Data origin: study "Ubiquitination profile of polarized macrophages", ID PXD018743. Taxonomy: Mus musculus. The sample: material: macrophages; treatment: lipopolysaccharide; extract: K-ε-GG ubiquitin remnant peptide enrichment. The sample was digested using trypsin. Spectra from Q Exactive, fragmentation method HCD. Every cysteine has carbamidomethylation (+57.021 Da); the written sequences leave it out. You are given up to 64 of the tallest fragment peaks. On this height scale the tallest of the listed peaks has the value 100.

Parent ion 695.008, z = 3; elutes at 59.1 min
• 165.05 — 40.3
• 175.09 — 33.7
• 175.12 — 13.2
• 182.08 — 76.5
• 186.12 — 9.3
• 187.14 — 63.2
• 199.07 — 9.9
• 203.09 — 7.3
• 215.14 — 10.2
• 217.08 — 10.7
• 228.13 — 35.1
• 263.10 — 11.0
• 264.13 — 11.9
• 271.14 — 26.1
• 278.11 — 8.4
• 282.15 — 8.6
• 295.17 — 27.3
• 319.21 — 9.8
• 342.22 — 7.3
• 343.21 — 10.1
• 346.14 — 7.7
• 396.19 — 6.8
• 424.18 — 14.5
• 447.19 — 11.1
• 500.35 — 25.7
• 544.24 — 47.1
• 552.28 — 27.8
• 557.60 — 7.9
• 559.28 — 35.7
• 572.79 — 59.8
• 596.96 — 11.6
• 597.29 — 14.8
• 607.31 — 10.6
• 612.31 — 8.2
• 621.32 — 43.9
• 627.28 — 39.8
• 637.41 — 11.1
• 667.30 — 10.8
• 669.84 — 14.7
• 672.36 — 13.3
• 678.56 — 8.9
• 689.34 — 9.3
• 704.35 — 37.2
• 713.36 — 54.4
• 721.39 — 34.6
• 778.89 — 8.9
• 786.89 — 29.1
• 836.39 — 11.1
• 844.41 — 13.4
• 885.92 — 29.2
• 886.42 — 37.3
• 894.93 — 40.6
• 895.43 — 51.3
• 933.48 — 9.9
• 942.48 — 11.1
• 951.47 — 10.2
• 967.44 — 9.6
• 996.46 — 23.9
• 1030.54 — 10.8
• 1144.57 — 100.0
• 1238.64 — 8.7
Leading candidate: VK[+114.0429]LEHPPDNPPSFDTLY (almost certain)
Modifications: a diglycine remnant of ubiquitin on K2
Matched intensity: 65%
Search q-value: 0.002
Organism: Mus musculus
Precursor neutral mass: 2082.002 Da
Termini: one end was not made by the enzyme
Residues the ladder does not order: V1-K2, L3-H5, P6-D8
Interpreted peaks:
• 165.05 — 40.3 <?>
• 175.09 — 33.7 <?>
• 175.12 — 13.2 <?>
• 182.08 — 76.5 <y1>
• 186.12 — 9.3 <?>
• 187.14 — 63.2 <int. TL-CO>
• 199.07 — 9.9 <int. DT-H2O>
• 203.09 — 7.3 <?>
• 215.14 — 10.2 <int. TL>
• 217.08 — 10.7 <int. DT>
• 228.13 — 35.1 <?>
• 263.10 — 11.0 <int. FD>
• 264.13 — 11.9 <int. PPS-H2O>
• 271.14 — 26.1 <?>
• 278.11 — 8.4 <?>
• 282.15 — 8.6 <int. PPS>
• 295.17 — 27.3 <y2>
• 319.21 — 9.8 <?>
• 342.22 — 7.3 <b2>
• 343.21 — 10.1 <?>
• 346.14 — 7.7 <?>
• 396.19 — 6.8 <int. NPPS>
• 424.18 — 14.5 <int. PPDN>
• 447.19 — 11.1 <int. PSFD>
• 500.35 — 25.7 <?>
• 544.24 — 47.1 <int. PPSFD>
• 552.28 — 27.8 <?>
• 557.60 — 7.9 <?>
• 559.28 — 35.7 <?>
• 572.79 — 59.8 <b9 2+>
• 596.96 — 11.6 <?>
• 597.29 — 14.8 <?>
• 607.31 — 10.6 <?>
• 612.31 — 8.2 <b10-H2O 2+>
• 621.32 — 43.9 <b10 2+>
• 627.28 — 39.8 <?>
• 637.41 — 11.1 <?>
• 667.30 — 10.8 <?>
• 669.84 — 14.7 <b11 2+>
• 672.36 — 13.3 <?>
• 678.56 — 8.9 <?>
• 689.34 — 9.3 <precursor-NH3 3+>
• 704.35 — 37.2 <b12-H2O 2+>
• 713.36 — 54.4 <b12 2+>
• 721.39 — 34.6 <b5>
• 778.89 — 8.9 <?>
• 786.89 — 29.1 <b13 2+>
• 836.39 — 11.1 <?>
• 844.41 — 13.4 <b14 2+>
• 885.92 — 29.2 <b15-H2O 2+>
• 886.42 — 37.3 <b15-NH3 2+>
• 894.93 — 40.6 <b15 2+>
• 895.43 — 51.3 <b15 2+ iso1>
• 933.48 — 9.9 <?>
• 942.48 — 11.1 <b16-H2O 2+>
• 951.47 — 10.2 <b16 2+>
• 967.44 — 9.6 <?>
• 996.46 — 23.9 <?>
• 1030.54 — 10.8 <b8>
• 1144.57 — 100.0 <b9>
• 1238.64 — 8.7 <?>